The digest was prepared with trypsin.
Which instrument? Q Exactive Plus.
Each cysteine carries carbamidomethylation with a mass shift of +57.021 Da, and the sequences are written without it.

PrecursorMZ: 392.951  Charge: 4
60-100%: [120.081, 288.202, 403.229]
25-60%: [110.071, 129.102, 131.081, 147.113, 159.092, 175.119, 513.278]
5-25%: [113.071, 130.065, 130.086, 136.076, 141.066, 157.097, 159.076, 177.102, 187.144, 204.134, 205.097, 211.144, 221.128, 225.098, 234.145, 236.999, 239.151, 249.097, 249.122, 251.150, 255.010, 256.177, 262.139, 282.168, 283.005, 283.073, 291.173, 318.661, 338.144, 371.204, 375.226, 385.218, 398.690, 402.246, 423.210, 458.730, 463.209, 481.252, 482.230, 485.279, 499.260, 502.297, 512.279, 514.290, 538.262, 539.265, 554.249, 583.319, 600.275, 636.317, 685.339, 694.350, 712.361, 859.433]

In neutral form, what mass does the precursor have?
That works out to 1567.775 Da: (m/z − 1.00728) × 4.

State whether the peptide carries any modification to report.
No modification to report.

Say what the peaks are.
Imm-H (110.071); b(2)-NH3++ (120.081); y(1)-H2O+ (129.102); y(1)-NH3+ (130.086); y(1)+ (147.113); Imm-W (159.092); y(3)-H2O++ (177.102); y(2)+ (234.145); b(2)-NH3+ (239.151); b(2)+ (256.177); y(3)+ (371.204); b(3)+ (385.218); y(6)-H2O++ (398.690); y(7)-H2O++ (463.209); y(4)-H2O+ (481.252); y(4)-NH3+ (482.230); a(4)+ (485.279); y(4)+ (499.260); b(4)+ (513.278); y(5)+ (685.339)

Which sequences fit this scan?
VREQLEEWQHSK, probability 99%

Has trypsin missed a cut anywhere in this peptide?
Missed cleavages: 1; C-terminal to R2.

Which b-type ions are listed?
b2, b3 and b4.

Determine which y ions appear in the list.
y1, y2, y3, y4 and y5.

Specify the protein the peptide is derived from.
Myosin phosphatase Rho-interacting protein (Q8C8T6), residues 779 to 790; number of other genes with the same peptide: 1.